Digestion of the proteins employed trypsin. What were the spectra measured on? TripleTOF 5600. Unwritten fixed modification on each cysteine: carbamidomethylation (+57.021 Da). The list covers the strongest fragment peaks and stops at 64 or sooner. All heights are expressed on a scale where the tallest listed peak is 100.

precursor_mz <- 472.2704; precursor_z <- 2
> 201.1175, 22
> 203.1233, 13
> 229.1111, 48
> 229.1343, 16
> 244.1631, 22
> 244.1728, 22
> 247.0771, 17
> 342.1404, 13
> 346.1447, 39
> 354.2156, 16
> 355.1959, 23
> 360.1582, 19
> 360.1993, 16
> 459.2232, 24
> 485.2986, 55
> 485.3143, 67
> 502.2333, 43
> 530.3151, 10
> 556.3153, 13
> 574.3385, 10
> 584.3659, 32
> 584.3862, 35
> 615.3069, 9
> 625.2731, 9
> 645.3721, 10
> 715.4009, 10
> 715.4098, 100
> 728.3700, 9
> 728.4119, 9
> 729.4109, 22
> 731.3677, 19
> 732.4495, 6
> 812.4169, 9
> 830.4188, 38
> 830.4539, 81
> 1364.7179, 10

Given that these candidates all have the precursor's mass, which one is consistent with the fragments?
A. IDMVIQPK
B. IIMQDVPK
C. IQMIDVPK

Candidate A. Per candidate, the matched b and y ions number 7 for A, 2 for B and 2 for C.

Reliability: very strong
Annotated peaks: 244.1631 (y2); 485.3143 (y4); 584.3862 (y5); 715.4098 (y6); 830.4539 (y7); 360.1582 (b3); 459.2232 (b4); 354.2156 (y3-H2O); 355.1959 (y3-NH3); 346.1447 (DMV internal)